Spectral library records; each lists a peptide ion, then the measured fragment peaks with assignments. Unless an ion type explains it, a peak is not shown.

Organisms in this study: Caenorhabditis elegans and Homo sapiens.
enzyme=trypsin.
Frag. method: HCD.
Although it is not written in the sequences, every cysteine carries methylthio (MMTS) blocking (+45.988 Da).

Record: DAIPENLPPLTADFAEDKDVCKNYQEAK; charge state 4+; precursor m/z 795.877
120.0810[2157] "imm. F"
129.1024[1780] "y1-H2O+"
136.0758[1331] "imm. Y"
147.1127[1143] "y1+"
159.0766[2028] "a2+"
183.1490[900] "int(IP-CO)"
187.0715[4216] "b2+"
199.1078[2452] "int(PE-CO)"
200.1394[1296] "y2-H2O+"
211.1440[717] "int(IP)"
215.1394[363] "int(LT)"
216.0977[388] "int(EN-CO)"
218.1497[1547] "y2+"
227.1025[3586] "int(PE)"
228.1342[673] "int(NL)"
244.0929[789] "int(EN)"
272.1602[828] "a3+"
288.1187[388] "int(TAD)"
300.1548[1237] "b3+"
308.1965[811] "int(LPP)"
341.1454[10000] "int(PEN)"
347.1916[698] "y3+"
409.2444[660] "int(PPLT)"
454.2296[4871] "int(IPEN)"
475.2532[360] "y4+"
551.2814[2332] "int(PENLP)"
595.3094[1549] "int(PPLTAD)"
638.3116[420] "y5+"
686.3219[378] "y11++"
752.3594[1255] "y6+"
810.0420[2010] "y21+++"
843.8746[719] "y14++"
844.3756[974] "y14++ M+1"
880.4451[611] "y7+"
917.4091[786] "y15++"
974.9219[702] "y16++"
975.4237[1278] "y16++ M+1"
1010.4395[787] "y17++"
1029.4534[1241] "y8+"
1060.9672[1481] "y18++"
1128.5175[735] "y9+"
1166.0316[1187] "y20++"
1214.5605[4971] "y21++"
1243.5441[775] "y10+"
1371.6378[742] "y11+"
Certainty: 0.99